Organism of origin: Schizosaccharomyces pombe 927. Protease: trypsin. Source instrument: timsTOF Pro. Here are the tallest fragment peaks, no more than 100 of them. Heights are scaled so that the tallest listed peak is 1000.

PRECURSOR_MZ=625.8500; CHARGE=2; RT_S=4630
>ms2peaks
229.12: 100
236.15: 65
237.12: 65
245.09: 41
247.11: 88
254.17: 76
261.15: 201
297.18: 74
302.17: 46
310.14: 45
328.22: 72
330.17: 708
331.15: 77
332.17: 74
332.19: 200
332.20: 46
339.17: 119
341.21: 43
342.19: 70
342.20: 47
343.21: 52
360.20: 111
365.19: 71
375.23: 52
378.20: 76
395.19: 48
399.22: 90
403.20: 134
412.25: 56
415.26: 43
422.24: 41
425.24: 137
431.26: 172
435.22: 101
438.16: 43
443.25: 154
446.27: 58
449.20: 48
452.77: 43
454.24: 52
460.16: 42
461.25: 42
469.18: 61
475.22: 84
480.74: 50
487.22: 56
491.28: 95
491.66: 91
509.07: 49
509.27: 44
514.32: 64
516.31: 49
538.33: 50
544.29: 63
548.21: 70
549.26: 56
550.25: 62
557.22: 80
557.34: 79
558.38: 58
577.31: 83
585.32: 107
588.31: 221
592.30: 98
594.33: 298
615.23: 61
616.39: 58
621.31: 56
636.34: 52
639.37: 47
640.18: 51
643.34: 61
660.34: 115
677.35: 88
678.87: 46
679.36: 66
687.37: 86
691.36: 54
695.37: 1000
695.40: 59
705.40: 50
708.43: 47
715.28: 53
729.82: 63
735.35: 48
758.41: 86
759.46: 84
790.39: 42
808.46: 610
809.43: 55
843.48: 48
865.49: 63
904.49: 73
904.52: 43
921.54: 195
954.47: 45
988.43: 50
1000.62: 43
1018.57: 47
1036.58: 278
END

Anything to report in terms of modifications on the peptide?
No, none to report.

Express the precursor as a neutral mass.
In daltons, 1249.685, from (m/z − 1.00728) × 2.

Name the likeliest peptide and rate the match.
{"TLDIITYVANK": "confident, 99%"}

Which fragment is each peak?
y2: 261.15
y3: 332.20
y4: 431.26
y5: 594.33
y6: 695.37
y7: 808.46
y8: 921.54
y9: 1036.58
b3: 330.17
b4: 443.25
y6-18: 677.35
y8-17: 904.52
y9-18: 1018.57
b4-18: 425.24
b5-18: 538.33
b6-18: 639.37
a3: 302.17
internal-LD: 229.12
internal-LDI: 342.20
internal-ITY: 378.20
internal-TYVA: 435.22

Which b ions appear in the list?
b3 and b4.

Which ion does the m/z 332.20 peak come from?
The signal at m/z 332.20 is annotated y3: the last 3 residues (ANK), charge 1+.

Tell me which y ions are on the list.
y2, y3, y4, y5, y6, y7, y8 and y9.